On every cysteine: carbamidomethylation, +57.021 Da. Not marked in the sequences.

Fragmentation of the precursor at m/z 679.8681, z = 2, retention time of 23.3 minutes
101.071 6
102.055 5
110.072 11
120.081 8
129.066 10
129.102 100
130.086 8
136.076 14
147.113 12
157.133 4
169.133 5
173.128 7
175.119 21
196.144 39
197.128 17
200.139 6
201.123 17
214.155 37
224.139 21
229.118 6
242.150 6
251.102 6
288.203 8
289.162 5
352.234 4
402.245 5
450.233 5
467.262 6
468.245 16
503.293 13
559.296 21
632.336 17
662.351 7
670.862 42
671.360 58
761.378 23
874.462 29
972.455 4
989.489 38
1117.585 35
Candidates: {"QIKDLEETLNR": 0.99}
PTMs: none
Molecular formula: C57H99N17O21
Theoretical neutral mass: 1357.7201 Da
Error: +1.1 ppm
Share of listed intensity explained: 62%
Cleavages seen: 9 of 10
Source protein: CobW/HypB/UreG nucleotide-binding domain-containing protein (COPRO5265_1089, B5Y9F3)
Protein positions: 379-389
Interpreted peaks: 175.119 (y_1); 289.162 (y_2); 402.245 (y_3); 503.293 (y_4); 632.336 (y_5); 761.378 (y_6); 874.462 (y_7); 989.489 (y_8); 1117.585 (y_9); 559.296 (y_9^2); 242.150 (b_2); 972.455 (y_8-17); 224.139 (b_2-18); 352.234 (b_3-18); 467.262 (b_4-18); 468.245 (b_4-17); 101.071 (a_1); 214.155 (a_2); 670.862 (parent-18^2); 671.360 (parent-17^2); 201.123 (internal DL-28); 229.118 (internal DL); 102.055 (imm. E)

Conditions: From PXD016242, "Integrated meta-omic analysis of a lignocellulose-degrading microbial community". Experimental condition: organism: SEM1b microbial consortium (Ruminiclostridium thermocellum, Coprothermobacter proteolyticus, Methanothermobacter thermautotrophicus and others); material: cells from culture; medium: spruce cellulose medium; time: 23 h. Proteins were cut into peptides with trypsin. Fragment spectra were generated by HCD and measured on Q Exactive.